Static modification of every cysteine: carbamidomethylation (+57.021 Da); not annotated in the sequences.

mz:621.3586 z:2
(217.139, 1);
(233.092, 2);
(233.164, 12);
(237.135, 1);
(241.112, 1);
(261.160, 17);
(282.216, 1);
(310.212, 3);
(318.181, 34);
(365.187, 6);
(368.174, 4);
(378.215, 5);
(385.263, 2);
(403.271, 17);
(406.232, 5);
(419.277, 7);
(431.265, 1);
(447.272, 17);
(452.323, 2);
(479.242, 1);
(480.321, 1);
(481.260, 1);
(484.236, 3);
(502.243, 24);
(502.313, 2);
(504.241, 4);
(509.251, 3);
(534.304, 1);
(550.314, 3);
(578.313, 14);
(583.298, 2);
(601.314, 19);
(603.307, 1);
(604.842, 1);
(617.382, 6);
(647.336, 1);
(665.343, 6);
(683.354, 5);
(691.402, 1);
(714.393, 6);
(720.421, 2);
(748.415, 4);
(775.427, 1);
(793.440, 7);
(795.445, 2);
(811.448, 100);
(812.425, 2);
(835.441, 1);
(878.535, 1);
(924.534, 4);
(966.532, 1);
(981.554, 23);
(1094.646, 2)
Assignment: FLGIPIVHMSK, 0.99
Mods: none
Formula: C59H96N14O13S
Mass error: +2.0 ppm
Matched peaks:
(217.139, 1) <none>;
(233.092, 2) <none>;
(233.164, 12) <a2>;
(237.135, 1) <int. VH>;
(241.112, 1) <none>;
(261.160, 17) <b2>;
(282.216, 1) <none>;
(310.212, 3) <int. PIV>;
(318.181, 34) <b3>;
(365.187, 6) <y3>;
(368.174, 4) <int. VHM>;
(378.215, 5) <none>;
(385.263, 2) <none>;
(403.271, 17) <a4>;
(406.232, 5) <y7(2+)>;
(419.277, 7) <none>;
(431.265, 1) <b4>;
(447.272, 17) <int. PIVH>;
(452.323, 2) <none>;
(479.242, 1) <none>;
(480.321, 1) <none>;
(481.260, 1) <int. IVHM>;
(484.236, 3) <y4-18>;
(502.243, 24) <y4>;
(502.313, 2) <none>;
(504.241, 4) <none>;
(509.251, 3) <none>;
(534.304, 1) <none>;
(550.314, 3) <none>;
(578.313, 14) <int. PIVHM>;
(583.298, 2) <y5-18>;
(601.314, 19) <y5>;
(603.307, 1) <none>;
(604.842, 1) <none>;
(617.382, 6) <none>;
(647.336, 1) <none>;
(665.343, 6) <int. PIVHMS>;
(683.354, 5) <none>;
(691.402, 1) <none>;
(714.393, 6) <y6>;
(720.421, 2) <none>;
(748.415, 4) <none>;
(775.427, 1) <none>;
(793.440, 7) <y7-18>;
(795.445, 2) <none>;
(811.448, 100) <y7>;
(812.425, 2) <none>;
(835.441, 1) <none>;
(878.535, 1) <none>;
(924.534, 4) <y8>;
(966.532, 1) <none>;
(981.554, 23) <y9>;
(1094.646, 2) <y10>

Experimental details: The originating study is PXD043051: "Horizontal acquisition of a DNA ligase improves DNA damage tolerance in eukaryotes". Derived from Adineta vaga. Cleavage enzyme: trypsin. Analysis was carried out on timsTOF Pro.